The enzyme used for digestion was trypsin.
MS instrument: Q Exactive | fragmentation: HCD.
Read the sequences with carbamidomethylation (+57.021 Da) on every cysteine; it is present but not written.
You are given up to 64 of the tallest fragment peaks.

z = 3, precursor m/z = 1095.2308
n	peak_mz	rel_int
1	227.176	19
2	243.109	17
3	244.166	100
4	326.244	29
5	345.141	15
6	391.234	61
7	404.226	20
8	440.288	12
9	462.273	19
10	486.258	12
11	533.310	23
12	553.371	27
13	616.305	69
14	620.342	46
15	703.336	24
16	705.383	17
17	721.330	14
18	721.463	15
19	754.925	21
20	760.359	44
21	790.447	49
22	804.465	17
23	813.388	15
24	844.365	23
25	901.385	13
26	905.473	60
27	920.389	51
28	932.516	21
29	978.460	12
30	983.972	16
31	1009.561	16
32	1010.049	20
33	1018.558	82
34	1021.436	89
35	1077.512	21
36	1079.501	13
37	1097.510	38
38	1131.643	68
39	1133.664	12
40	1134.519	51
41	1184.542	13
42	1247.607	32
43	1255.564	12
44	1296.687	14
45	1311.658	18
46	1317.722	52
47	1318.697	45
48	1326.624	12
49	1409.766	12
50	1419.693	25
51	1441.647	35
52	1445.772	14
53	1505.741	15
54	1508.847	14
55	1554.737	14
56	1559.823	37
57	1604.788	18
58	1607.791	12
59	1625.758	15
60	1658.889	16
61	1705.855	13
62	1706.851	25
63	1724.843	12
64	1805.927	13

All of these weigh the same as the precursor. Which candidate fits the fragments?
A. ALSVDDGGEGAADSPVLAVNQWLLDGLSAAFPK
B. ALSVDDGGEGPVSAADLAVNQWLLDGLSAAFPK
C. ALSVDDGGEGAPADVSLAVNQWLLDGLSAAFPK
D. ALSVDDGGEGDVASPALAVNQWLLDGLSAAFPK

Option B. The number of matched b and y ions is 20 for A, 24 for B, 21 for C and 20 for D.

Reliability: 0.90
Annotation: LL internal (227.18) | NQ internal (243.11) | y(2) (244.17) | SAAD internal (345.14) | y(3) (391.23) | y(4) (462.27) | b(5) (486.26) | y(5) (533.31) | y(6) (620.34) | y(8) (790.45) | b(9) (844.37) | b(10) (901.39) | y(9) (905.47) | y(10) (1018.56) | b(12)-H2O (1079.50) | b(12) (1097.51) | y(11) (1131.64) | b(13) (1184.54) | b(14) (1255.56) | y(12) (1317.72) | b(15) (1326.62) | b(16) (1441.65) | y(13) (1445.77) | b(17) (1554.74) | y(14) (1559.82) | b(18) (1625.76) | y(15) (1658.89) | b(19) (1724.84)